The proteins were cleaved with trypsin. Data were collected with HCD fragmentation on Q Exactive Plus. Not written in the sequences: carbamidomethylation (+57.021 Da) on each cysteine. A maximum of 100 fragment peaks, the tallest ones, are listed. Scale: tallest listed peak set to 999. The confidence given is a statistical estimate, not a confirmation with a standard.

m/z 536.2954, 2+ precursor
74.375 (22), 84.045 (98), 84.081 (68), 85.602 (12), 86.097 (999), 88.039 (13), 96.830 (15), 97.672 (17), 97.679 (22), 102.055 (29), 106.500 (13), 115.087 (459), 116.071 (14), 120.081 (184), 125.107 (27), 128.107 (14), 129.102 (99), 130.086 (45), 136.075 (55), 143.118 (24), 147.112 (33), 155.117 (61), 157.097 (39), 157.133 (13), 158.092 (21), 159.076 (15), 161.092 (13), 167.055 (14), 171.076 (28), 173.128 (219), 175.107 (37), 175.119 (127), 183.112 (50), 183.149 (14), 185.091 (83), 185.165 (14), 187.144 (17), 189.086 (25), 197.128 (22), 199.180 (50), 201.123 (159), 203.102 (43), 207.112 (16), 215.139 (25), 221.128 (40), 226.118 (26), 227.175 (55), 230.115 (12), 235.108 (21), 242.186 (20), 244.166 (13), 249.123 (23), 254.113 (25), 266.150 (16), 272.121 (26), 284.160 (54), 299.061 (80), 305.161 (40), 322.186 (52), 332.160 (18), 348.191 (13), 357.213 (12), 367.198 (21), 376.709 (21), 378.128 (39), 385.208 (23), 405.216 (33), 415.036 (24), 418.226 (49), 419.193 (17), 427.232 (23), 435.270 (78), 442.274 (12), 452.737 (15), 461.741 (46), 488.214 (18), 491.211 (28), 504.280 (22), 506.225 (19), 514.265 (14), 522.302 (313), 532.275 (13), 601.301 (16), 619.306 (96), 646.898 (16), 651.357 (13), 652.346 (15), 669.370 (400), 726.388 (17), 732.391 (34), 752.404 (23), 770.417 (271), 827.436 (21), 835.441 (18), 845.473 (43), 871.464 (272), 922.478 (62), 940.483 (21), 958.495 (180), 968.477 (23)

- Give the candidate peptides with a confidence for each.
  LSTTFSLFR
Posterior probability: 99%

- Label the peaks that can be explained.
  imm L/I at 86.097 | imm F at 120.081 | y1-NH3 at 158.092 | ST-CO internal at 161.092 | ST-H2O internal at 171.076 | a2 at 173.128 | TT-CO internal at 175.107 | y1 at 175.119 | b2-H2O at 183.112 | TT-H2O internal at 185.091 | ST internal at 189.086 | b2 at 201.123 | TT internal at 203.102 | FS-CO internal at 207.112 | TF-CO internal at 221.128 | FS internal at 235.108 | TF internal at 249.123 | b3-H2O at 284.160 | y2-NH3 at 305.161 | y2 at 322.186 | FSL internal at 348.191 | y6-H2O 2+ at 376.709 | b4-H2O at 385.208 | y7-H2O 2+ at 427.232 | y3 at 435.270 | y4 at 522.302 | b5-H2O at 532.275 | b6-H2O at 619.306 | y5-H2O at 651.357 | y5-NH3 at 652.346 | y5 at 669.370 | b7-H2O at 732.391 | y6-H2O at 752.404 | y6 at 770.417 | y7 at 871.464 | y8-H2O at 940.483 | y8 at 958.495